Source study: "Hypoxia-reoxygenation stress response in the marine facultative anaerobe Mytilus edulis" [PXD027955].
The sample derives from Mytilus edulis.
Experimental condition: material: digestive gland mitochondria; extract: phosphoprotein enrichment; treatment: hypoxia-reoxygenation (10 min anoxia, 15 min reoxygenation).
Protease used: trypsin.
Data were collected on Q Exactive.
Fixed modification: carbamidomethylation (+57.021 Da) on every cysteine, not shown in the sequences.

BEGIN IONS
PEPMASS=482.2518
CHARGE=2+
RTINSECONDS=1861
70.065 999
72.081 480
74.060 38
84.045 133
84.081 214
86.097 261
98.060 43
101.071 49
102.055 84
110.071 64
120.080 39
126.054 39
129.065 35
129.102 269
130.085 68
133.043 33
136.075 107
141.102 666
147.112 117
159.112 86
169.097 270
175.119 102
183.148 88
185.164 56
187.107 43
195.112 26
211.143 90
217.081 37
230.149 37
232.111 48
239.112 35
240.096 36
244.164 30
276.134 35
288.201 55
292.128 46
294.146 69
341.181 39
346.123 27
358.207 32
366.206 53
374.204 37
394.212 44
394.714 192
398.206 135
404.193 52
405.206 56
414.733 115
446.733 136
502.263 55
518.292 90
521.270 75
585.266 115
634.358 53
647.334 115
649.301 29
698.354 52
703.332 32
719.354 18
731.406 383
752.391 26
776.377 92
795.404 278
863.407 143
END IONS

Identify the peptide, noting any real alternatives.
APPLYQM[Oxidation]K
Reliability: confident, 99%

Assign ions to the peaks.
70.07 -> immonium P | 141.10 -> a2 | 731.41 -> y6-CH4SO | 795.40 -> y6 | 169.10 -> b2 | 129.10 -> y1-H2O | 86.10 -> immonium L/I | 84.08 -> immonium K-NH3 | 446.73 -> y7++ | 398.21 -> y6++ | 84.05 -> immonium Q-NH3 | 147.11 -> y1 | 585.27 -> y4 | 414.73 -> y7-CH4SO++ | 136.08 -> immonium Y | 211.14 -> internal PL | 183.15 -> internal PL-CO | 521.27 -> y4-CH4SO | 294.15 -> y2 | 130.09 -> y1-NH3 | 502.26 -> internal PLYQ | 634.36 -> y5-CH4SO | 366.21 -> y6-CH4SO++ | 698.35 -> y5 | 404.19 -> y3-H2O | 101.07 -> immonium Q | 292.13 -> internal YQ | 230.15 -> y2-CH4SO | 374.20 -> internal PLY | 358.21 -> y3-CH4SO | 649.30 -> internal PLYQM[Oxidation] | 195.11 -> internal PP
Another precursor seems to contribute: VSEELTER/2 at m/z 481.74, with 175.12 -> y1 | 187.11 -> b2 | 405.21 -> y3 | 518.29 -> y4 | 647.33 -> y5 | 776.38 -> y6 | 863.41 -> y7